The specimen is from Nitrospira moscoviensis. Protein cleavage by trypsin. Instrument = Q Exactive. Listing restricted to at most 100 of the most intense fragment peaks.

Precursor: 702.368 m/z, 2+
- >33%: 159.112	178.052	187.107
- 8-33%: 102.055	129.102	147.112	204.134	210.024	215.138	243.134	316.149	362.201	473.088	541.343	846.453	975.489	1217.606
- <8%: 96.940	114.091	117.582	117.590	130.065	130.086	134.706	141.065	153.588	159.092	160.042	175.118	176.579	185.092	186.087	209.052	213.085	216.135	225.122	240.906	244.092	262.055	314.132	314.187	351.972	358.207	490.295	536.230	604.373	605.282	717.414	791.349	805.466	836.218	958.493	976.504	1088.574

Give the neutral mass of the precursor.
The neutral mass is 1402.721 Da, from (m/z − 1.00728) × 2.

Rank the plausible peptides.
SVELEENLKGTGK
How sure: high, 99%

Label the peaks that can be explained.
mz,ion
147.112,y1
204.134,y2
362.201,y4
490.295,y5
717.414,y7
846.453,y8
1088.574,y10
187.107,b2
316.149,b3
129.102,y1-H2O
130.086,y1-NH3
159.112,a2
102.055,immonium E

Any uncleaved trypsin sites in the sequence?
The number of missed sites is 1: after K9.